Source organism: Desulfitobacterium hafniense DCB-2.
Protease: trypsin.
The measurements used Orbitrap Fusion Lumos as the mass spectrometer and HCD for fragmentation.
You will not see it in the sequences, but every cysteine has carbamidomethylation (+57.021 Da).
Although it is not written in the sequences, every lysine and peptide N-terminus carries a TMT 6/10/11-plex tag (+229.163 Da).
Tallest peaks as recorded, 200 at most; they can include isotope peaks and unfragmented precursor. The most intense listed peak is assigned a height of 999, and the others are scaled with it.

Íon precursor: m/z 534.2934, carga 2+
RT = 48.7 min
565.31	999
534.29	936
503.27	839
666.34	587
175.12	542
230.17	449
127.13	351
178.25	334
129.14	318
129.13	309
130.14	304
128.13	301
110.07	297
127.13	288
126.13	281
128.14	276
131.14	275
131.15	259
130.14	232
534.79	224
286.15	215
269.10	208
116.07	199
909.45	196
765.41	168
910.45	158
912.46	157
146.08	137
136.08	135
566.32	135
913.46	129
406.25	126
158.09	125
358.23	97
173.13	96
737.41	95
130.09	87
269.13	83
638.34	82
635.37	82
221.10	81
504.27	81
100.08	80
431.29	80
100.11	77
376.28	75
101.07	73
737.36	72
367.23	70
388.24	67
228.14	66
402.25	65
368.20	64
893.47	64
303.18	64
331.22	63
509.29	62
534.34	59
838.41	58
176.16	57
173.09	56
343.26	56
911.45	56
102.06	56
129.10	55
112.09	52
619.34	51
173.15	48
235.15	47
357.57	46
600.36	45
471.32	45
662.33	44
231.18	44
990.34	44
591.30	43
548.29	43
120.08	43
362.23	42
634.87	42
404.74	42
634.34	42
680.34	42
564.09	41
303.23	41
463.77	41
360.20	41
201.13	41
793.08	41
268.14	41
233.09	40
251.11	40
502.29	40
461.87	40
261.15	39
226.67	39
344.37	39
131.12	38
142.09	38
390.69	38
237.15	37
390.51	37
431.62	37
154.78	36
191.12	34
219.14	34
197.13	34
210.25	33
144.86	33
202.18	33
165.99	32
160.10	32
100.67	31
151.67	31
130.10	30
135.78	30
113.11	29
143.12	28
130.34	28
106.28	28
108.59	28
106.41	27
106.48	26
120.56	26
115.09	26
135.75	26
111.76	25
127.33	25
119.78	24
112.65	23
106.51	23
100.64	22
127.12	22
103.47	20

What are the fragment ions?
y1 +R = 175.12, y2 +Q = 303.18, y3 +V = 402.25, y4 +Y = 565.31, y5 +N[+0.9840] = 680.34, y6 +G = 737.36, b1 +T = 331.22, b2 +G = 388.24, b3 +N[+0.9840] = 503.27, b4 +Y = 666.34, b5 +V = 765.41, b6 +Q = 893.47, y1-NH3 = 158.09, y2-NH3 = 286.15, y4-NH3 = 548.29, a1 = 303.23, a4 = 638.34, a5 = 737.41, prec++ = 534.29, int(VQ) = 228.14, Imm-Q = 101.07, Imm-R-NH3 = 112.09, Imm-Y = 136.08, tag ion = 230.17, reporter = 126.13, reporter = 127.12, reporter = 127.13, reporter = 127.13, reporter = 128.13, reporter = 128.14, reporter = 129.13, reporter = 129.14, reporter = 130.14, reporter = 130.14, reporter = 131.14, reporter = 131.15, tag ion M+1 = 231.18, b3 M+1 = 504.27, prec++ M+1 = 534.79, y4 M+1 = 566.32

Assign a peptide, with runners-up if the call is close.
TGN[+0.9840]YVQR - very strong, 99%